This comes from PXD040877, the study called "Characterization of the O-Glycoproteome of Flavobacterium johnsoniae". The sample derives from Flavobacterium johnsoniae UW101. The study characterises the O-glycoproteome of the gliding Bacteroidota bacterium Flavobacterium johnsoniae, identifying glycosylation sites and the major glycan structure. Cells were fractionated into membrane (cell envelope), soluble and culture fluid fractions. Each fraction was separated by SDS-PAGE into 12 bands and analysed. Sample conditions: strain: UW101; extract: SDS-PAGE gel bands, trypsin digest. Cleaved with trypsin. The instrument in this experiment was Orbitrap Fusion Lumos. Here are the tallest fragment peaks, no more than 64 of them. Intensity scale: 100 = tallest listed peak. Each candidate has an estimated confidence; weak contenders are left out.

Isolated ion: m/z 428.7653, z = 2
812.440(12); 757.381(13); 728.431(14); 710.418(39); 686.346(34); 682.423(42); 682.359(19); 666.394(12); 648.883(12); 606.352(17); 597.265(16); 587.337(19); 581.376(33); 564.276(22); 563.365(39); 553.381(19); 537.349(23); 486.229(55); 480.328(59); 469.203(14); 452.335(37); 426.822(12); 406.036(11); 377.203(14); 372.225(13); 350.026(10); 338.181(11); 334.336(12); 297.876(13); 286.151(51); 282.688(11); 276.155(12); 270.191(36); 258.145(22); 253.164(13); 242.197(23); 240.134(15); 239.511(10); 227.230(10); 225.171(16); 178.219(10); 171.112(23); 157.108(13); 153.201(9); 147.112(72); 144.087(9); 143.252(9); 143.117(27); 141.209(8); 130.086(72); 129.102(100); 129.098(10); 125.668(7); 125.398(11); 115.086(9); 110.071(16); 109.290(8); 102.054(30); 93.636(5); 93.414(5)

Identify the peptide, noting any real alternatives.
RIPITEK, 90%

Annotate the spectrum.
102.054 → imm. E
129.102 → y1-H2O
130.086 → y1-NH3
147.112 → y1
242.197 → a2
253.164 → b2-NH3
258.145 → y2-H2O
270.191 → b2
276.155 → y2
377.203 → y3
452.335 → a4
480.328 → b4
553.381 → a5
563.365 → b5-H2O
581.376 → b5
587.337 → y5
682.423 → a6
710.418 → b6